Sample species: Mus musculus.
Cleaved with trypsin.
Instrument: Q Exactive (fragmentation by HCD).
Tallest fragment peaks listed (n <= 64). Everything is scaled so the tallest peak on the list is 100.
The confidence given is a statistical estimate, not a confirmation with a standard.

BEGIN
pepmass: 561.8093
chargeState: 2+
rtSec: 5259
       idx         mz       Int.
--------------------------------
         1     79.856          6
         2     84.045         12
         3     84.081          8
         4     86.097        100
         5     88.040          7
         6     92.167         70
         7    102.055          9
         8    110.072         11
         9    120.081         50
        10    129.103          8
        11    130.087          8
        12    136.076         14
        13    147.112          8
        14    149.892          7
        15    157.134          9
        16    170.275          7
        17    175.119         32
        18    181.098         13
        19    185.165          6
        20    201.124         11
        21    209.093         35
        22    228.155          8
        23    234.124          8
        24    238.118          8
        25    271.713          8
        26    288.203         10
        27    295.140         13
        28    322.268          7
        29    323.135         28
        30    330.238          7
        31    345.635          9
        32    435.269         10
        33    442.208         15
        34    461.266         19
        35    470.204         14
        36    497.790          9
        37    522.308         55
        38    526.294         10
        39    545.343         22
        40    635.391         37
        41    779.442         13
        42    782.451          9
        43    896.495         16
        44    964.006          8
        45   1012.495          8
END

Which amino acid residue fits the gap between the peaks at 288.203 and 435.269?
The step is 147.066; phenylalanine (F) has residue mass 147.068 and matches it.

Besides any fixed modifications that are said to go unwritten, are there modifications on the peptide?
Negative.

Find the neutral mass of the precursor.
Computed: 1121.604 Da. Method: (m/z − 1.00728) × 2.

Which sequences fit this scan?
EPGGFLSFLR, 99%

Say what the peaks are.
Imm-L/I at 86.097, y4 at 522.308, Imm-F at 120.081, y5 at 635.391, b2-H2O at 209.093, y1 at 175.119, b4-H2O at 323.135, y8 at 896.495, b5-H2O at 470.204, Imm-E-H2O at 84.045, internal LS at 201.124, y3 at 435.269, y2 at 288.203, y6 at 782.451, a1 at 102.055

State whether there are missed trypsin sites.
Zero.